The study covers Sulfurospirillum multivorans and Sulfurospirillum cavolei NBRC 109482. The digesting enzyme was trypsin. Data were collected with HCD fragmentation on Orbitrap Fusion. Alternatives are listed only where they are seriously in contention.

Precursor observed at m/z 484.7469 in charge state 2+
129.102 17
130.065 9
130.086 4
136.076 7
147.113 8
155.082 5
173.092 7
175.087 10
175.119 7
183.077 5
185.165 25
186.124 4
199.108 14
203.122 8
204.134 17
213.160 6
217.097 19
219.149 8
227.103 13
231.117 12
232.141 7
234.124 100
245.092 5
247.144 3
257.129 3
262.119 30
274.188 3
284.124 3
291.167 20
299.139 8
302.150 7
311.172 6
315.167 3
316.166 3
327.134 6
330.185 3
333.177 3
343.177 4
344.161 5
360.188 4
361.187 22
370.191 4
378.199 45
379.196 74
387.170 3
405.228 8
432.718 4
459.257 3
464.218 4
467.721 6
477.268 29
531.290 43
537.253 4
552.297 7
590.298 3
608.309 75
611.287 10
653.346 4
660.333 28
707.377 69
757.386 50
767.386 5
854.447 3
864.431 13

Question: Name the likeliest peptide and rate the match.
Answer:
1. NFVMVSSGK | confident, 99%

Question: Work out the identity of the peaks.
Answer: 129.10 = y1-H2O; 130.09 = y1-NH3; 147.11 = y1; 186.12 = y2-H2O; 203.12 = int(VM-CO); 204.13 = y2; 219.15 = int(FV-CO); 231.12 = int(VM); 234.12 = a2; 245.09 = b2-NH3; 247.14 = int(FV); 262.12 = b2; 291.17 = y3; 330.19 = int(VMV); 343.18 = b3-H2O; 344.16 = b3-NH3; 360.19 = y4-H2O; 361.19 = b3; 378.20 = y4; 459.26 = y5-H2O; 477.27 = y5; 590.30 = y6-H2O; 608.31 = y6; 707.38 = y7; 854.45 = y8

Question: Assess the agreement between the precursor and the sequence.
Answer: m/z (calc) = 484.7471; error = -0.5 ppm.

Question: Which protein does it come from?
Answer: Iron-sulfur cluster carrier protein (SMUL_2402, A0AA86AQ77, Sulfurospirillum multivorans), residues 100 to 108.

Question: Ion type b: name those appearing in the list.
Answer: b2 and b3.

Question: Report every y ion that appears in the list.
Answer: y1, y2, y3, y4, y5, y6, y7 and y8.